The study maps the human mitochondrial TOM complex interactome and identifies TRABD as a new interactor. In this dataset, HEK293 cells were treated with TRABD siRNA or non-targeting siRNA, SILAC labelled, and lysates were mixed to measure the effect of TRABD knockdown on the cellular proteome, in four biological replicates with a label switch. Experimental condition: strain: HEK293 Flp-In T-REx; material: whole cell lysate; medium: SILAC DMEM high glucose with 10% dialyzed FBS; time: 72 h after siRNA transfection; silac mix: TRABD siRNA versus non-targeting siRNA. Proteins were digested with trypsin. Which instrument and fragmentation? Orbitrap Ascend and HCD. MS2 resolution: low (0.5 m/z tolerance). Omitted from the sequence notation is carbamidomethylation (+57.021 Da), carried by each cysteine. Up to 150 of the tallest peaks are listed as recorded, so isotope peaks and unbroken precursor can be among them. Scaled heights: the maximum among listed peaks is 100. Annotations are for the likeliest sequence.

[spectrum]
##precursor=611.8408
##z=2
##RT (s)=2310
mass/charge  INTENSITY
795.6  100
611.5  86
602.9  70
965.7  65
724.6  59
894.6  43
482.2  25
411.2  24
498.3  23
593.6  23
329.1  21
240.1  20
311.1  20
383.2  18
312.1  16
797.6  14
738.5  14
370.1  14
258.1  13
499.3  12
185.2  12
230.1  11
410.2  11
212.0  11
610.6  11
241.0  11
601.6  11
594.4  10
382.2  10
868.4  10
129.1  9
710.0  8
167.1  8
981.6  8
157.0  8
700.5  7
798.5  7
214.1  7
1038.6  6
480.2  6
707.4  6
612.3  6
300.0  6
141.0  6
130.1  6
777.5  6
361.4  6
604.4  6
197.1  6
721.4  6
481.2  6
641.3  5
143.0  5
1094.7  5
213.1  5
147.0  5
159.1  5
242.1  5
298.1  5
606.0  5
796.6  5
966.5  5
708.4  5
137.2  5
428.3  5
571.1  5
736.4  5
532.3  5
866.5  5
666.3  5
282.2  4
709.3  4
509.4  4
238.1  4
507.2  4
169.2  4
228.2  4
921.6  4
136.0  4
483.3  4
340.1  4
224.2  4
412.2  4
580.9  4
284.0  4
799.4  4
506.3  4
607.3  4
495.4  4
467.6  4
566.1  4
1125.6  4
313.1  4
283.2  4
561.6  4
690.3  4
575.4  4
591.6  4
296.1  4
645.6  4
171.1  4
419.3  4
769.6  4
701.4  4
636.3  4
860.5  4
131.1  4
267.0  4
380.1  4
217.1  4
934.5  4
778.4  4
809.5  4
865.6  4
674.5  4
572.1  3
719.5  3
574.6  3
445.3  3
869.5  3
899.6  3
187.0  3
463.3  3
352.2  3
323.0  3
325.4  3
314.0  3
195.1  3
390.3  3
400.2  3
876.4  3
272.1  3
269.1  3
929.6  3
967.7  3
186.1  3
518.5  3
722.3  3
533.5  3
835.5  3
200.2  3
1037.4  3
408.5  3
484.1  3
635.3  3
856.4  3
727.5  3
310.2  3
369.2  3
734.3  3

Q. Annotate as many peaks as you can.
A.
* 185.2 = y1
* 230.1 = a2
* 240.1 = b2-H2O
* 258.1 = b2
* 311.1 = b3-H2O
* 329.1 = b3
* 370.1 = y3
* 400.2 = a4
* 410.2 = b4-H2O
* 411.2 = b4-NH3
* 412.2 = b4-NH3+i
* 428.3 = b4
* 482.2 = b5-NH3
* 498.3 = y4
* 602.9 = precursor-H2O(2+)
* 724.6 = y6
* 795.6 = y7
* 796.6 = y7+i
* 835.5 = b8-H2O
* 894.6 = y8
* 965.7 = y9
* 966.5 = y9+i
* 1038.6 = b10
* 1094.7 = y10

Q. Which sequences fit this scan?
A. {"QEAVALLQGQR(+10.01)": "99%"}

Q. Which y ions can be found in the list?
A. y1, y3, y4, y6, y7, y8, y9 and y10.